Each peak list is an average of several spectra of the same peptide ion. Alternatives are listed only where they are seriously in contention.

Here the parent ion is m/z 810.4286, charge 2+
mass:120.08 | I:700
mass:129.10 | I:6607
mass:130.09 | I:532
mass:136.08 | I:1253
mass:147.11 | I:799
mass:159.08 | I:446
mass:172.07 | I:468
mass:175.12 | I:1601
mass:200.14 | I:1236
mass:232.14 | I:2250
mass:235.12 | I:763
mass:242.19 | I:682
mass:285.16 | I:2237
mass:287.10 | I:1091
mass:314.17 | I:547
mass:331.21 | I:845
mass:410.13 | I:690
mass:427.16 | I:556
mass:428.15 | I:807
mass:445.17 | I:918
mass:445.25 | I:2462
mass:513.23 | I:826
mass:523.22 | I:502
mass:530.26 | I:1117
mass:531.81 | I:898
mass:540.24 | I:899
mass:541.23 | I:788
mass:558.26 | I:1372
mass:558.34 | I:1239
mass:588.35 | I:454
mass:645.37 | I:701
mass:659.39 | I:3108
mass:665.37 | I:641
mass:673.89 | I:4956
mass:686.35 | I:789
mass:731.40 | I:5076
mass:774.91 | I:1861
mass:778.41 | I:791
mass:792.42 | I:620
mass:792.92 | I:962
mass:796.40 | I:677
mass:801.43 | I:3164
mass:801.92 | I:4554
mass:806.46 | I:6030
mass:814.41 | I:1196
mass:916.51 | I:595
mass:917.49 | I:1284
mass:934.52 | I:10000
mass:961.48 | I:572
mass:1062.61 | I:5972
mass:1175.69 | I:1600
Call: ASN(+0.98)GNLKQFTINVGR 0.99
Modified residues: deamidation on N3 | Molecular formula: C69H114N22O23 | Calculated monoisotopic mass: 1618.8427 Da | Explained intensity: 82% | Cleavages seen: 14 of 14 | From protein: Outer-membrane lipoprotein carrier protein (lolA, P61316) | Protein's organism: Escherichia coli | Order not fixed by the main ion series: none
Fragment ions:
mass:120.08 | I:700 | ann:imm F
mass:129.10 | I:6607 | ann:none
mass:130.09 | I:532 | ann:none
mass:136.08 | I:1253 | ann:none
mass:147.11 | I:799 | ann:none
mass:159.08 | I:446 | ann:b2
mass:172.07 | I:468 | ann:int GN
mass:175.12 | I:1601 | ann:y1
mass:200.14 | I:1236 | ann:none
mass:232.14 | I:2250 | ann:y2
mass:235.12 | I:763 | ann:none
mass:242.19 | I:682 | ann:int LK
mass:285.16 | I:2237 | ann:int GNL
mass:287.10 | I:1091 | ann:int N(+0.98)GN
mass:314.17 | I:547 | ann:none
mass:331.21 | I:845 | ann:y3
mass:410.13 | I:690 | ann:none
mass:427.16 | I:556 | ann:b5-H2O
mass:428.15 | I:807 | ann:b5-NH3
mass:445.17 | I:918 | ann:b5
mass:445.25 | I:2462 | ann:y4
mass:513.23 | I:826 | ann:none
mass:523.22 | I:502 | ann:none
mass:530.26 | I:1117 | ann:a6
mass:531.81 | I:898 | ann:y9^2
mass:540.24 | I:899 | ann:b6-H2O
mass:541.23 | I:788 | ann:b6-NH3
mass:558.26 | I:1372 | ann:b6
mass:558.34 | I:1239 | ann:y5
mass:588.35 | I:454 | ann:y10^2
mass:645.37 | I:701 | ann:y11^2
mass:659.39 | I:3108 | ann:y6
mass:665.37 | I:641 | ann:y12-NH3^2
mass:673.89 | I:4956 | ann:y12^2
mass:686.35 | I:789 | ann:b7
mass:731.40 | I:5076 | ann:y13^2
mass:774.91 | I:1861 | ann:y14^2
mass:778.41 | I:791 | ann:none
mass:792.42 | I:620 | ann:none
mass:792.92 | I:962 | ann:none
mass:796.40 | I:677 | ann:b8-H2O
mass:801.43 | I:3164 | ann:precursor-H2O^2
mass:801.92 | I:4554 | ann:precursor-NH3^2
mass:806.46 | I:6030 | ann:y7
mass:814.41 | I:1196 | ann:b8
mass:916.51 | I:595 | ann:y8-H2O
mass:917.49 | I:1284 | ann:y8-NH3
mass:934.52 | I:10000 | ann:y8
mass:961.48 | I:572 | ann:b9
mass:1062.61 | I:5972 | ann:y9
mass:1175.69 | I:1600 | ann:y10

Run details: Sample from Escherichia coli. The spectra were recorded with HCD fragmentation.